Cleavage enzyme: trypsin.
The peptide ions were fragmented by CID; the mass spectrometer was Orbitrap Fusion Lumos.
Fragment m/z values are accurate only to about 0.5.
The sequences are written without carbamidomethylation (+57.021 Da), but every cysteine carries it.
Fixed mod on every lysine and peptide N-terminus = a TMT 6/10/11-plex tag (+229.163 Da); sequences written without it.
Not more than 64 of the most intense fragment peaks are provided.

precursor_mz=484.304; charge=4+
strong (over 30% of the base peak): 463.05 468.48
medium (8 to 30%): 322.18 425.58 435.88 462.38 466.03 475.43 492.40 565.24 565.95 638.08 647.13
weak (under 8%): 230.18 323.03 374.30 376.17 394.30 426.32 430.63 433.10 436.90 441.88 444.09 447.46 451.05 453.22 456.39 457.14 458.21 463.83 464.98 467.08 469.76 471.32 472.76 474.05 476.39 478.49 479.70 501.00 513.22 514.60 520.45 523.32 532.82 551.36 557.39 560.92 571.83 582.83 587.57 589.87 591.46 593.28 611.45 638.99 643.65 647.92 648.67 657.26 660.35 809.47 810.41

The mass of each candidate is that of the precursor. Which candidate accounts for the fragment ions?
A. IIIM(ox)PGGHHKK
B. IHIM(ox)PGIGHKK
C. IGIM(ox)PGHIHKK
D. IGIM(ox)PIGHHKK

C, IGIM(ox)PGHIHKK. Matches among the b and y ions: 7 for A, 7 for B, 13 for C and 9 for D.

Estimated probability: 0.98
Annotated peaks: 638.08 -> y7^2, 435.88 -> y3^2, 492.40 -> y4^2, 425.58 -> y7^3, 513.22 -> b3, 660.35 -> b4, 532.82 -> b8^2, 560.92 -> y5^2, 376.17 -> y1